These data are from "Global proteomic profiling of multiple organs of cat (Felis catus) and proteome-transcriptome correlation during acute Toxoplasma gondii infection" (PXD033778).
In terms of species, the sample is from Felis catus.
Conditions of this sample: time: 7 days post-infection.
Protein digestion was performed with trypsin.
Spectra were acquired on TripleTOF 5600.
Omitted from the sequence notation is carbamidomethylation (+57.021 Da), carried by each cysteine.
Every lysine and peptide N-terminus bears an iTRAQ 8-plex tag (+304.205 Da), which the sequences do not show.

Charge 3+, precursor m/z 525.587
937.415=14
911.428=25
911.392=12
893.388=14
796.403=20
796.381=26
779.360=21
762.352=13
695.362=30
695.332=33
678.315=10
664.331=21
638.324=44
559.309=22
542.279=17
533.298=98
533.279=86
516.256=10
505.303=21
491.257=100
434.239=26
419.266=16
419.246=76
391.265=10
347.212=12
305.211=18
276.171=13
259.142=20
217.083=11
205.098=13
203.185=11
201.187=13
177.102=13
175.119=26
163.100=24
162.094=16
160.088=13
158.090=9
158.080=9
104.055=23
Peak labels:
175.12	y1 +R
276.17	y2 +T
434.24	y4 +SA
491.26	y5 +G
638.32	y6 +F
796.40	y8 +TG
911.43	y9 +D
533.30	b2 +NN
664.33	b3 +M
779.36	b4 +D
158.09	y1-NH3
259.14	y2-NH3
678.32	y7-NH3
762.35	b4-NH3
391.27	a1
505.30	a2
177.10	int GF-CO
205.10	int GF
217.08	int DT
104.06	Imm-M
305.21	intact tag
Assignment: NNMDTGFGSATR
Assignment confidence: 99%
Modifications: only the fixed ones | Molecular formula: C57[13C]7H103N20[15N]O23S | Theoretical neutral mass: 1573.7462 Da | Backbone bonds with an ion: 8 of 11 | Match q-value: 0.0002 | Protein match: Aminopeptidase N (ANPEP, P79171) | Precursor neutral mass: 1573.739 Da | Order taken from the database: N1-N2, T5-G6, S9-A10